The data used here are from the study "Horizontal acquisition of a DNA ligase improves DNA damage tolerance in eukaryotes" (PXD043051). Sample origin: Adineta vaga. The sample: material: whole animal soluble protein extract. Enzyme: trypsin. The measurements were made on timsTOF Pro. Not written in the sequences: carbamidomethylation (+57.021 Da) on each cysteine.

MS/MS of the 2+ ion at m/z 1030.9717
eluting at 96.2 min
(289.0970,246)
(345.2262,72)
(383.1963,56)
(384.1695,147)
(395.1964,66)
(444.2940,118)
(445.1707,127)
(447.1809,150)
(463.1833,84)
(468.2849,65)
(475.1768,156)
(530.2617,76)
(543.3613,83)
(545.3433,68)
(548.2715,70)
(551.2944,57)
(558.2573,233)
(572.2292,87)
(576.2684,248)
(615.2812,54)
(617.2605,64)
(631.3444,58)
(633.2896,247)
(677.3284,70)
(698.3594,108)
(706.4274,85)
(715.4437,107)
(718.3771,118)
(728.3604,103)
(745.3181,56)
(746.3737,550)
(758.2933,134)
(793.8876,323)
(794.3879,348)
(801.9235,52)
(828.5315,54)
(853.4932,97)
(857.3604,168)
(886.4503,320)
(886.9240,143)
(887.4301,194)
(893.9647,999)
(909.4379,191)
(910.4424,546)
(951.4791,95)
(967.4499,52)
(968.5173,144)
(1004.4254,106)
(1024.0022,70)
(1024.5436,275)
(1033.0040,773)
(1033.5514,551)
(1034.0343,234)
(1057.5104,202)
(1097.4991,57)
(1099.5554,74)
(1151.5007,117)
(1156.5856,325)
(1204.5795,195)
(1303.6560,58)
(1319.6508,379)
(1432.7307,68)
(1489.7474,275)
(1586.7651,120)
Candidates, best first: {"GACWPGEVFFPDFFTQR": 0.99}
PTMs: only the fixed ones
Chemical formula: C98H129N23O25S
Monoisotopic mass: 2059.9251 Da
Precursor mass error: +1.8 ppm
Intensity explained: 31%
Cleavages seen: 9 of 16
Precursor neutral mass: 2059.929 Da
Residues whose order the peaks leave open: G1-C3, G6-E7, P11-D12, F14-R17
Peak identities: 910.4424 = y7, 794.3879 = y13²⁺ M+1, 793.8876 = y13²⁺, 289.0970 = b3, 1057.5104 = y8, 1204.5795 = y9, 887.4301 = y14²⁺ M+1, 857.3604 = b8, 475.1768 = b4, 447.1809 = a4, 886.9240 = y14²⁺, 758.2933 = b7, 1586.7651 = y13, 1151.5007 = b10, 698.3594 = y5, 1004.4254 = b9, 572.2292 = b5, 530.2617 = int PGEVF, 677.3284 = int PGEVFF, 1303.6560 = y10, 551.2944 = y4